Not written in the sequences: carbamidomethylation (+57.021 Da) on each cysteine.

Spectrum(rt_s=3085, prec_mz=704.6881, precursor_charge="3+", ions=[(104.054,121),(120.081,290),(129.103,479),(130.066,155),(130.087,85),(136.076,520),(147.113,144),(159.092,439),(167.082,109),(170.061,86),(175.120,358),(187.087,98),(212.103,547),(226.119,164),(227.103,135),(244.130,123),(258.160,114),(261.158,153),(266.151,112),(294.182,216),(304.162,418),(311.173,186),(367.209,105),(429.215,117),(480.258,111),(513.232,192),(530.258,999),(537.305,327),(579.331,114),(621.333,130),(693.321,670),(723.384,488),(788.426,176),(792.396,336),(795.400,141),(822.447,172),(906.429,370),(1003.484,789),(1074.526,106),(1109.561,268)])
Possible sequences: {"KDPPVWVTDAPNVYPEER": "near certain"}
Precursor mass error: +4.8 ppm | Matched intensity: 75% | Protein: Lipoprotein LPP20-like domain-containing protein (FUT82_13785, A0A0B7GUR4) | Observed mass: 2111.042 Da
Peak annotations: {"530.258": "y4", "1003.484": "y8", "693.321": "y5", "212.103": "internal-PN", "136.076": "Imm-Y", "723.384": "b6", "159.092": "Imm-W", "304.162": "y2", "906.429": "y7", "175.120": "y1", "792.396": "y6", "537.305": "b5", "1109.561": "b10", "294.182": "internal-PPV", "513.232": "y4-NH3", "311.173": "internal-PNV", "822.447": "b7", "226.119": "b2-H2O", "227.103": "b2-NH3", "244.130": "b2", "579.331": "internal-PPVWV", "480.258": "internal-PPVW", "1074.526": "y9"}

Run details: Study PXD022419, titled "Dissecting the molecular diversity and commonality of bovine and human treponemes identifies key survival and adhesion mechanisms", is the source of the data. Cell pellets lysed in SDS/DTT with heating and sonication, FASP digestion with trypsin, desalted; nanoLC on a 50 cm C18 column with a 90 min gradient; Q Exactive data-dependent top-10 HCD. Enzymatic digestion was performed using trypsin. What were the spectra measured on? Q Exactive.